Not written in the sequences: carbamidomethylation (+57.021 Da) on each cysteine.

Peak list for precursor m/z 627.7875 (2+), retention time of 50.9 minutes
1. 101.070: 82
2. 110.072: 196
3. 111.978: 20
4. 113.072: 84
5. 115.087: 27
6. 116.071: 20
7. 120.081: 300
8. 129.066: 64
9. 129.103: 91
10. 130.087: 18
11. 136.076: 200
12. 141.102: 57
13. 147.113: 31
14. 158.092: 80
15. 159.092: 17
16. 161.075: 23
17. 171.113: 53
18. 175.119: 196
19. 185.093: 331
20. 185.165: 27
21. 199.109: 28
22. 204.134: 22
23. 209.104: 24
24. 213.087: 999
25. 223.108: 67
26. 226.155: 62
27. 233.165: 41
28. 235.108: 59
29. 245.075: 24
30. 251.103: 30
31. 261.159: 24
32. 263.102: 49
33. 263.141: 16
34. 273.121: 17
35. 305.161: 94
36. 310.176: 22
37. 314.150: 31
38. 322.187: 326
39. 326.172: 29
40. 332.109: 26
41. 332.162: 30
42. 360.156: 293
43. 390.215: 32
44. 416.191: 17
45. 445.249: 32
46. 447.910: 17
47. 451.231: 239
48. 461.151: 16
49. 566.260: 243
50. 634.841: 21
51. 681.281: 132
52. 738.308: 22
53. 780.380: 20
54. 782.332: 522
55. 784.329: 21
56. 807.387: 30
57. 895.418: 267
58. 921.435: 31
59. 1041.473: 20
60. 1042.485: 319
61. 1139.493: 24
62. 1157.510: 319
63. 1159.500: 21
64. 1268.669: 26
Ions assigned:
175.119 y1
322.187 y2
451.231 y3
566.260 y4
681.281 y5
782.332 y6
895.418 y7
1042.485 y8
1157.510 y9
213.087 b2
360.156 b3
158.092 y1-NH3
305.161 y2-NH3
1139.493 y9-H2O
185.093 a2
332.162 a3
233.165 FL-CO internal
235.108 DF-CO internal
245.075 DE internal
261.159 FL internal
263.102 DF internal
332.109 TDD internal
461.151 TDDE internal
120.081 F immonium
Sequence: PDFLTDDEFR, very high
Elemental formula: C56H79N13O20 | Mass error: +3.2 ppm | Explained intensity: 75% | Backbone bonds with an ion: 9 of 9 | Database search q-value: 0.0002 | Protein: protein-glutamate O-methyltransferase (cheR, S6A8K1) | Position in protein: 2-11 | Order taken from the database: none

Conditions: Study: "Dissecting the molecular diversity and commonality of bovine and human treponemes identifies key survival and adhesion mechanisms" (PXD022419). Proteins were subjected to digestion with trypsin. Run on Q Exactive.